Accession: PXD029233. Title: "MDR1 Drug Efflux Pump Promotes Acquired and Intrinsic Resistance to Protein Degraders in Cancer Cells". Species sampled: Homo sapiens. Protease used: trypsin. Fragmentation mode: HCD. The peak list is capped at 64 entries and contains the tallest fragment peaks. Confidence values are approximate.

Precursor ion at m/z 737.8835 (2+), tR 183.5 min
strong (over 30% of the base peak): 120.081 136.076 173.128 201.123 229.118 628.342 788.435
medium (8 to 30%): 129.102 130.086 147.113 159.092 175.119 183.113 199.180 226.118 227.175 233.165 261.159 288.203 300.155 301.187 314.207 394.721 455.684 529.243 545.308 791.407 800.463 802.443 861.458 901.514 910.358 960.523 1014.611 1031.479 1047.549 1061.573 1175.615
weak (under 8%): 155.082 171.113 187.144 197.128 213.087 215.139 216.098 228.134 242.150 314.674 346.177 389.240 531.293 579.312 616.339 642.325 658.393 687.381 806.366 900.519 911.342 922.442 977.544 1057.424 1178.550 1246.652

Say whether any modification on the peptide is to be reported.
Yes, modified as follows: deamidation on N1.

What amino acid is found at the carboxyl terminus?
The residue is lysine (K).

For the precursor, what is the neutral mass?
Mass (neutral) 1473.752 Da, computed as (m/z − 1.00728) × 2.

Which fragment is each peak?
* 201.123 = a2+
* 229.118 = b2+
* 147.113 = y1+
* 861.458 = y7+
* 129.102 = y1-H2O+
* 960.523 = y8+
* 130.086 = y1-NH3+
* 1061.573 = y9+
* 1175.615 = y10+
* 300.155 = b3+
* 389.240 = y3+
* 1246.652 = y11+
* 531.293 = y9++

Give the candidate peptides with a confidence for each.
N(deam)LANTVTEEILEK (98%)

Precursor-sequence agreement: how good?
The theoretical value, m/z 737.8854, yields a relative error of -2.6 ppm.

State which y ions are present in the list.
y1, y3, y7, y8, y9, y10 and y11.